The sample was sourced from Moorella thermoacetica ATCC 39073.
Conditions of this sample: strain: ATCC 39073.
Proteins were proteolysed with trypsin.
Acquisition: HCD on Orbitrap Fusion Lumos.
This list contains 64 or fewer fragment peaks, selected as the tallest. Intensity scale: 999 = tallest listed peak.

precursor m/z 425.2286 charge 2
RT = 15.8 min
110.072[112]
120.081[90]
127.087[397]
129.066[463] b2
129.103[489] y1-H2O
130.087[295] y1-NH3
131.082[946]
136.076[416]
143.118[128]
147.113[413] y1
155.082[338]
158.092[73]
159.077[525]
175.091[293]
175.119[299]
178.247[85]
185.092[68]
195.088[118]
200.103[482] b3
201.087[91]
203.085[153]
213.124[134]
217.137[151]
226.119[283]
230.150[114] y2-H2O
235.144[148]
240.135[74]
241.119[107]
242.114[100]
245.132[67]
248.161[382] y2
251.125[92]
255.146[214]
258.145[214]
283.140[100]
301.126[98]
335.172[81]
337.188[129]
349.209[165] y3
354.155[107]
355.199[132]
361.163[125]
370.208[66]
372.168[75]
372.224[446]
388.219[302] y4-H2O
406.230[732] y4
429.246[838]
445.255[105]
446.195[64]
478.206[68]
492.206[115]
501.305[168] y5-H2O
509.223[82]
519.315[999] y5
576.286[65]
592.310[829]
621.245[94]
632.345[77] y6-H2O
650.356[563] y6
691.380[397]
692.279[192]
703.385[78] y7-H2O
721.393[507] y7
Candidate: GAAMIGTTK (secure)
Mods: none
Monoisotopic mass: 848.4426 Da
Precursor mass error: +0.1 ppm
Cleavages seen: 7 of 8
Protein match: Adenylosuccinate synthetase (purA, Q2RG43)
Residues: 121-129
Protein's organism: Moorella thermoacetica
Residues whose order the peaks leave open: G1-A2